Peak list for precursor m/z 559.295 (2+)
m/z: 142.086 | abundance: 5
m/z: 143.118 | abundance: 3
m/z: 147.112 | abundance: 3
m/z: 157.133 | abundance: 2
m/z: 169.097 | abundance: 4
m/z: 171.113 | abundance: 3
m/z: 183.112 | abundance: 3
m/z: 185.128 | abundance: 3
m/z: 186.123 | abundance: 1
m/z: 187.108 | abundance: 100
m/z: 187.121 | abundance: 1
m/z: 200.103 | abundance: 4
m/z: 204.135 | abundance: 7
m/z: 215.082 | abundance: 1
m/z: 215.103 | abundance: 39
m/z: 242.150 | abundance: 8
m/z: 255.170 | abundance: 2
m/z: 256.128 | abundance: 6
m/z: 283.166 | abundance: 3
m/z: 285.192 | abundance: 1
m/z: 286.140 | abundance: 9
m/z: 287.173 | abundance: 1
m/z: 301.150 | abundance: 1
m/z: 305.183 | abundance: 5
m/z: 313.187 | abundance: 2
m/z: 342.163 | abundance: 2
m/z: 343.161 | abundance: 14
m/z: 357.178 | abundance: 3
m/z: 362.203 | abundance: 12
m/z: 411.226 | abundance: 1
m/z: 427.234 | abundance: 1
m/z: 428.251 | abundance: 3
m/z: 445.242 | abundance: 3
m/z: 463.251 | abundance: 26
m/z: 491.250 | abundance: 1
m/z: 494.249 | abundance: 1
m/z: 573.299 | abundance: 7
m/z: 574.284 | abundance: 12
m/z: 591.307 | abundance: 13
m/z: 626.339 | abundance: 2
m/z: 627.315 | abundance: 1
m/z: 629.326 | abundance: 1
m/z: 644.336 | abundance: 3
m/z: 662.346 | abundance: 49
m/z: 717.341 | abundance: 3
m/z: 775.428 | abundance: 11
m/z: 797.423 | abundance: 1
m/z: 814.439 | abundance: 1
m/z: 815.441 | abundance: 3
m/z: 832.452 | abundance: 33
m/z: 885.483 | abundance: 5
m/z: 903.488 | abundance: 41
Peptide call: DVAGLAQTGTGK
ID confidence: 99%
Close rivals: none
Modifications: none | Share of listed intensity explained: 89% | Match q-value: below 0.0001 | Order not fixed by the main ion series: D1-V2
Assigned peaks:
y1 147.112
y2 204.135
y3 305.183
y4 362.203
y5 463.251
y6 591.307
y7 662.346
y8 775.428
y9 832.452
y10 903.488
b2 215.103
b3 286.140
b4 343.161
y2-H2O 186.123
y3-H2O 287.173
y5-H2O 445.242
y6-H2O 573.299
y6-NH3 574.284
y7-H2O 644.336
y9-H2O 814.439
y10-H2O 885.483
a2 187.108
internal VA-CO 143.118
internal LA-CO 157.133
internal VA 171.113
internal LA 185.128
internal AQ 200.103
internal AGL 242.150
internal AQT 301.150
internal LAQ 313.187

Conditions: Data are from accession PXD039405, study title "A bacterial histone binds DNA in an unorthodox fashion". The sample: organism: Bdellovibrio bacteriovorus; material: cells; extract: whole cell extract; method: Q Exactive, HCD, 120 min gradient. The proteins had been digested by trypsin. The method of fragmentation was HCD.